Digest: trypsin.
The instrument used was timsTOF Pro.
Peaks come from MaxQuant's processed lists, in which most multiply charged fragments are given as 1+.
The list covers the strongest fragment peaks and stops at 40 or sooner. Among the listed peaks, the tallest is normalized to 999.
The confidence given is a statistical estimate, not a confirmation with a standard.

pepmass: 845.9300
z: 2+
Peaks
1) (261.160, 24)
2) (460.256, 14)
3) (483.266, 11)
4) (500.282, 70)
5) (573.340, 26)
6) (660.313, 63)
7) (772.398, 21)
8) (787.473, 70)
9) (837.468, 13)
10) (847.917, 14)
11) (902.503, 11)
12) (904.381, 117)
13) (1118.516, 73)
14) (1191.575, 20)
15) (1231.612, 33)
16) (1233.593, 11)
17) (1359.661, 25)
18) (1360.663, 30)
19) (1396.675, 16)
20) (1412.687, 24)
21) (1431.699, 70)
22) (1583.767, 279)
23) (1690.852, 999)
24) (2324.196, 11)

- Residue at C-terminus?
  R, that is, arginine.

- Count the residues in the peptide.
  A total of 13 residues.

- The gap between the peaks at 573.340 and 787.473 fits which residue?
  The spacing comes out at 214.133. That corresponds to lysine (K) with hydroxyisobutyrylation, residue mass 214.132.

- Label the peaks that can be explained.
  500.282 y4 | 660.313 y5 +C(cam) | 904.381 y7 +DE | 1118.516 y8 +K(hib) | 1231.612 y9 +L | 1359.661 y10 +Q | 772.398 y12++ +LA | 261.160 b2 +FL | 460.256 b4 +AQ | 573.340 b5 +L | 787.473 b6 +K(hib) | 902.503 b7 +D | 1191.575 b9 +EC(cam) | 1412.687 y11-H2O | 1690.852 precursor | 1360.663 y10 iso1

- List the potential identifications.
  FLAQLK(hib)DEC(cam)PEVR - very likely

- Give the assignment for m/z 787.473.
  m/z 787.473 is due to b6, that is, the first 6 residues (FLAQLK), charge 1+.

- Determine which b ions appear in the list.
  b2, b4, b5, b6, b7 and b9.

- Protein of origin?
  Serine/threonine-protein phosphatase 2A 65 kDa regulatory subunit A alpha isoform (Ppp2r1a, Q76MZ3), residues 369 to 381 (not unique: other genes encoding it, 1).